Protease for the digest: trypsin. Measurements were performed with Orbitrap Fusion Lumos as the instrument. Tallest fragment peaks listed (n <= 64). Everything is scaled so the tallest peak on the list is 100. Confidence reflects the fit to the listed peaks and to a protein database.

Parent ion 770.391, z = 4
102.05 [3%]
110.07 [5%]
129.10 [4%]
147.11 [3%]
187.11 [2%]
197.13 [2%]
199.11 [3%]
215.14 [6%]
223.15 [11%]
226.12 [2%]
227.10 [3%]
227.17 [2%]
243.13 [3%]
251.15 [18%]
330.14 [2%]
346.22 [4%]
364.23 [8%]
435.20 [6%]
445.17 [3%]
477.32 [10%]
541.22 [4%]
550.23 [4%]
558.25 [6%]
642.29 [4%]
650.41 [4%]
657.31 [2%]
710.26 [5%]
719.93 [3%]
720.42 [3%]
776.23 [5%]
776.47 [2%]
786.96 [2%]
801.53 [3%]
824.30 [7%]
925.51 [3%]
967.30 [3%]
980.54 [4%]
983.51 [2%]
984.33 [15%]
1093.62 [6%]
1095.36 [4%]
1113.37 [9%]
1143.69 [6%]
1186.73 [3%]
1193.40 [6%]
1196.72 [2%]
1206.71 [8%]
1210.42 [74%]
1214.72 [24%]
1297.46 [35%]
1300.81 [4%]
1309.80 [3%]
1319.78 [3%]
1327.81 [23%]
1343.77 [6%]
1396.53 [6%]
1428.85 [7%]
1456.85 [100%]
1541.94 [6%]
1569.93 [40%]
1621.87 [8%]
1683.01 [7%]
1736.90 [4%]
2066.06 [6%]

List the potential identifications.
1. HIIIKPVGLGDALELLVSPEC(cam)NC(cam)DC(cam)QK: 0.99

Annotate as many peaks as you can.
1456.85 b14 | 1210.42 y9 | 1569.93 b15 | 1297.46 y10 | 1214.72 b12 | 1327.81 b13 | 251.15 b2 | 984.33 y7 | 223.15 a2 | 477.32 b4 | 1113.37 y8 | 364.23 b3 | 1428.85 a14 | 824.30 y6 | 1683.01 b16 | 1541.94 a15 | 215.14 internal-LE-CO | 1193.40 y9-NH3 | 1143.69 b11 | 435.20 y3 | 1396.53 y11 | 710.26 y5 | 110.07 imm(H) | 776.23 internal-PEC(cam)NC(cam)D | 129.10 y1-H2O | 346.22 b3-H2O | 1095.36 y8-H2O | 550.23 y4 | 227.10 internal-PE | 1309.80 b13-H2O | 1186.73 a12 | 199.11 internal-PE-CO | 720.42 b14-H2O(2+) 13C | 967.30 y7-NH3 | 801.53 b7 | 147.11 y1 | 102.05 imm(E) | 719.93 b14-H2O(2+) | 243.13 internal-LE | 197.13 internal-PV | 227.17 internal-II | 187.11 internal-VS | 776.47 b15-H2O(2+) | 1196.72 b12-H2O

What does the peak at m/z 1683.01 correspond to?
You are looking at b16 at m/z 1683.01, which corresponds to the first 16 residues (HIIIKPVGLGDALELL), charge 1+.